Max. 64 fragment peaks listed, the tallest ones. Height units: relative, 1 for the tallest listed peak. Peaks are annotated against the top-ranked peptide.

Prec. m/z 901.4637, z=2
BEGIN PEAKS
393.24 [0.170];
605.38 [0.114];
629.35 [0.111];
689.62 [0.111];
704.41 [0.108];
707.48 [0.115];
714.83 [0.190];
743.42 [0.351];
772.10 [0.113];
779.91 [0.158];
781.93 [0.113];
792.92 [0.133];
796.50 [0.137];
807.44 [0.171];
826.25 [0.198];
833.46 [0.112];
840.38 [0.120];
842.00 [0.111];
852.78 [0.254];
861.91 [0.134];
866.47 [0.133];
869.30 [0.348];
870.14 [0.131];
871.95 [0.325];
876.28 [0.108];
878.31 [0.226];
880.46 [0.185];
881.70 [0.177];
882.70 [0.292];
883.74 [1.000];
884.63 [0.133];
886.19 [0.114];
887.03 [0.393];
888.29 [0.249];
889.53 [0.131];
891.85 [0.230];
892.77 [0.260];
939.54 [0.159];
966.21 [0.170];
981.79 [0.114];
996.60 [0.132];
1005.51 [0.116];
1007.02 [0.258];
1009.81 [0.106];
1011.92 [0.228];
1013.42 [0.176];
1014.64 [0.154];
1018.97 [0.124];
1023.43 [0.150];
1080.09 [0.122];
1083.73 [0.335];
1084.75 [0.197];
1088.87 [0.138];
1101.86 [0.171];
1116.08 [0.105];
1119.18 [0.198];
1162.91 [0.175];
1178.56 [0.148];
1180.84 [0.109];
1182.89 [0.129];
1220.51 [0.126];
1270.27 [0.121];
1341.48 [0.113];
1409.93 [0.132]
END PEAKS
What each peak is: y3 (393.24); y5 (605.38); p-H2O++ (892.77); y8 (996.60); y9 (1083.73); y9 isotope (1084.75); y10 (1182.89); b14 (1409.93)
Assignment: AFISGGSVSDLYLVM[+15.9949]AR
Assignment confidence: 90%
Could also be: none
Mods: oxidation on M15; Formula: C80H128N20O25S; Precursor error: +2.7 ppm; Intensity explained: 13%; Backbone bonds with an ion: 5 of 16; Residues whose order the peaks leave open: A1-S7, D10-Y12, L13-V14, M15-R17

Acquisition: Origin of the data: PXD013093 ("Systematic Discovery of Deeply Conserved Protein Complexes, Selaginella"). Biological source: Selaginella moellendorffii. Sample details: run type: fraction series; material: green tissue; extract: native protein extract, size exclusion chromatography; fraction: SEC fraction 33. The peptides come from proteins digested with trypsin. Data acquired on Orbitrap Fusion Lumos. Fragment tolerance: 0.5 m/z.